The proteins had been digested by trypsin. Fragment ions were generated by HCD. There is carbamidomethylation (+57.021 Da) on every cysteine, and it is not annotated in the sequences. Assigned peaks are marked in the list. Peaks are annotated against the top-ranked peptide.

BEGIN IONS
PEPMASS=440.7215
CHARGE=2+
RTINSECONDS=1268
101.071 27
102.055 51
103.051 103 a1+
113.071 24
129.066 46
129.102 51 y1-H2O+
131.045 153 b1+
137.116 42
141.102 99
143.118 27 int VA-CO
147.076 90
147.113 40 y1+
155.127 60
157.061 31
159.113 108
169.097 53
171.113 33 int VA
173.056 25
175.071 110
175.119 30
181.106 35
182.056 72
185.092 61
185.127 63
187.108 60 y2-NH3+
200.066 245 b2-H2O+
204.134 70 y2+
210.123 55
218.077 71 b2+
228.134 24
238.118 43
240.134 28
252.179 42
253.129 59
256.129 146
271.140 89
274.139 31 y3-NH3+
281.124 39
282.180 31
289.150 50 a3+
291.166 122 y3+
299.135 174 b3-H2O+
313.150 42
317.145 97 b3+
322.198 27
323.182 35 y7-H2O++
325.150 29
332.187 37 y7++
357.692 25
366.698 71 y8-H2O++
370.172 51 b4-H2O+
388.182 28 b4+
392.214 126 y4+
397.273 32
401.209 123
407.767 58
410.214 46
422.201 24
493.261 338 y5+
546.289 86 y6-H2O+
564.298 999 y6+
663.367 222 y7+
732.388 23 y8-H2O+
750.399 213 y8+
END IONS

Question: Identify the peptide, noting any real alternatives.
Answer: [Carbamyl]-SSVATTSGK
ID confidence: 0.99
Also possible: nothing close

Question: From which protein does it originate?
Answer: Ubiquitin-associated protein 2-like (UBAP2L, Q14157), residues 778 to 786.

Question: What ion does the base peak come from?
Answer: The peak at m/z 564.298 comes from y6+, that is, the last 6 residues (ATTSGK), charge 1+.

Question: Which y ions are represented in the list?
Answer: y1, y2, y3, y4, y5, y6, y7 and y8.

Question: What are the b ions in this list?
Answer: b1, b2, b3 and b4.